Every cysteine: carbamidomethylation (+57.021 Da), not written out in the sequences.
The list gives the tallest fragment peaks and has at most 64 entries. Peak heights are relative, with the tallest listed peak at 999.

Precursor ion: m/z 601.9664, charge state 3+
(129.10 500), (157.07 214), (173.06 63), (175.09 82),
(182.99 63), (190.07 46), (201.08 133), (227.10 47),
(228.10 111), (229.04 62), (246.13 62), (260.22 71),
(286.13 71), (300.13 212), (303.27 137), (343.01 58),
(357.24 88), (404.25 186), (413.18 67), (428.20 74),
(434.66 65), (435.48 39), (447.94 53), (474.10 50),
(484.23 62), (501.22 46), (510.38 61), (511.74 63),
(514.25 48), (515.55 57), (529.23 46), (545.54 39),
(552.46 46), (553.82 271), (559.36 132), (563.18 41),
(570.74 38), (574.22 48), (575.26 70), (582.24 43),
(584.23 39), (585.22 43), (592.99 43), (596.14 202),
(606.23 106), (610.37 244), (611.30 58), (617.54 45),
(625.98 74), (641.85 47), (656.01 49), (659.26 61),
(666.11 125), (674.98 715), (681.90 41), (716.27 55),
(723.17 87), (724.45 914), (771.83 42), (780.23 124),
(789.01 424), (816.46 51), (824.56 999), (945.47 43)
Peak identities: y15++ 824.56, y13++ 724.45, y12++ 674.98, a2+ 129.10, y14++ 789.01, y10++ 553.82, y11++ 610.37, b2+ 157.07, parent-H2O+++ 596.14, y4+ 404.25, b3+ 228.10, y6+ 606.23, b4+ 357.24, y1+ 175.09, y9++ 510.38, b6+ 585.22, b15++ 771.83
Possible sequences:
  GVAEVELSRQESDAASR, firm
Modifications: none | Calculated monoisotopic mass: 1802.8759 Da | Mass error: +0.8 ppm | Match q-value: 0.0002 | Protein match: Heparinase II/III family protein (N4G62_10155, A0ABU5LR22) | Position in protein: 434-450 | Measured neutral mass: 1802.877 Da | Stretches of unproven order: G1-V2, R9-E11, S12-D13

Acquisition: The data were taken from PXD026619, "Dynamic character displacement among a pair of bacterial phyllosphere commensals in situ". Organisms in this study: Rhizobium sp. Leaf68 and Sphingomonas sp. Leaf257. Proteins were subjected to digestion with trypsin. Precursors were fragmented using HCD; instrument: Orbitrap Fusion. Fragment m/z values are accurate only to about 0.5.